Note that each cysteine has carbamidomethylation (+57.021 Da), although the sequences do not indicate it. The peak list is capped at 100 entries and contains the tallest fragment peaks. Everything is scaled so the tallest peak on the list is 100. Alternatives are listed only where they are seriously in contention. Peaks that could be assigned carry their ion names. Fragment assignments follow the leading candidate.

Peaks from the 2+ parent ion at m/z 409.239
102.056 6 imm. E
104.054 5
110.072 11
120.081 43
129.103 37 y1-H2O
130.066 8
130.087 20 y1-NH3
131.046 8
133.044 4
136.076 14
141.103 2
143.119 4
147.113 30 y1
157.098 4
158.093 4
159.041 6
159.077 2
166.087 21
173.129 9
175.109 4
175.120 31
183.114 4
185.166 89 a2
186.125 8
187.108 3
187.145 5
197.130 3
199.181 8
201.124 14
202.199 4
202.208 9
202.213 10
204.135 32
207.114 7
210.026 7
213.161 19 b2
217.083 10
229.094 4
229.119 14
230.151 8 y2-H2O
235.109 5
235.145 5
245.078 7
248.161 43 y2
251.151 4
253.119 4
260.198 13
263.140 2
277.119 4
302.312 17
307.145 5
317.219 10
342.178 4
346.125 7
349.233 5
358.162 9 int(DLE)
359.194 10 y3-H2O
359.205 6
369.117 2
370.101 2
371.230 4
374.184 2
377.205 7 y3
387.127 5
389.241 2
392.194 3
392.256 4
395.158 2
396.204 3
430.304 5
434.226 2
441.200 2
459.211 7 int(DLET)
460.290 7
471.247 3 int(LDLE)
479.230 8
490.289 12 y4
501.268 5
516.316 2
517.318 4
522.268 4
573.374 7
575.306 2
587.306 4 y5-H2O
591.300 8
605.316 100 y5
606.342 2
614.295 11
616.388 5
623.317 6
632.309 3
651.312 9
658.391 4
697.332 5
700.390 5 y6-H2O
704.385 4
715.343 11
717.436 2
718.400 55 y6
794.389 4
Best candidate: VLDLETK
Reliability: 99%
Alternatives: none
PTMs: none
Formula: C36H64N8O13
Matched intensity: 45%
Bond coverage: 6 of 6
Protein match: NHL repeat-containing protein 2 (NHLRC2, A4IF69)
Protein's organism: Bos taurus
Observed mass: 816.463 Da
Stretches of unproven order: none

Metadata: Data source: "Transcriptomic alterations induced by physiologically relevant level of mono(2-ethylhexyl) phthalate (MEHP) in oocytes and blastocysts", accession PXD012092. Species of origin: Bos taurus. The sample: material: in vitro matured oocytes (pool of 200). Protease: trypsin. The instrument in this experiment was Q Exactive.